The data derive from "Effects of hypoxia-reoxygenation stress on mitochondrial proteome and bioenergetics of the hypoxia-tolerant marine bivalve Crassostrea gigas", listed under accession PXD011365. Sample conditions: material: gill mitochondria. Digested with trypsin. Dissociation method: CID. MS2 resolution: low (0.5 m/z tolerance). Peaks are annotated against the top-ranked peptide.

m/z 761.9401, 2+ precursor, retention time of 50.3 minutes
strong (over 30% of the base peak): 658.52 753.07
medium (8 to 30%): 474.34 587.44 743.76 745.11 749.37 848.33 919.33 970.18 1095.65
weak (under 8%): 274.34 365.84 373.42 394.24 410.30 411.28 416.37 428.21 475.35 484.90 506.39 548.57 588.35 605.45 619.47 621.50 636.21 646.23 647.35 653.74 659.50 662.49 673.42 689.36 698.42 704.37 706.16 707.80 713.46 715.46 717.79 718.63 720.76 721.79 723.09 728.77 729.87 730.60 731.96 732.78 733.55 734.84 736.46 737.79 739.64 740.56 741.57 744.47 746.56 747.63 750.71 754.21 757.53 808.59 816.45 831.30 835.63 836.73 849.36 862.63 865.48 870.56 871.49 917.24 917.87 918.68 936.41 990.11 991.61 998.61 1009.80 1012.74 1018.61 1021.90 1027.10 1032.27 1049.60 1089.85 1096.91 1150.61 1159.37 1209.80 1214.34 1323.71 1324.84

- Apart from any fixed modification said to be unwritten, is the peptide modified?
  No, nothing to report.

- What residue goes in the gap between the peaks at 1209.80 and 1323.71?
  That is a gap of 113.91, so it matches asparagine (N) (residue mass 114.04).

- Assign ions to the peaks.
  y3 at 373.42; b4-NH3 at 411.28; b4 at 428.21; y4 at 474.34; y4 13C at 475.35; y10^2+ at 548.57; y5 at 587.44; y5 13C at 588.35; y11^2+ at 605.45; b6-NH3 at 636.21; y6 at 658.52; y6 13C at 659.50; y7-H2O at 739.64; b7-NH3 at 749.37; parent-H2O^2+ at 753.07; b8-NH3 at 848.33; b8-NH3 13C at 849.36; b8 at 865.48; y8 at 870.56; y8 13C at 871.49; b9 at 936.41; y9 at 998.61; b10 at 1049.60; y10 at 1095.65; y11 at 1209.80; y12 at 1323.71; y12 13C at 1324.84

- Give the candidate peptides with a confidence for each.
  QANNPQLVAITVVR
Assignment confidence: very strong

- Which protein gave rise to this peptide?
  Protocadherin Fat 4 (CGI_10011029, K1QB61), residues 2022 to 2035; the same sequence is also encoded elsewhere (other genes: 1).

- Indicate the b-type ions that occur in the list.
  b4, b8, b9 and b10.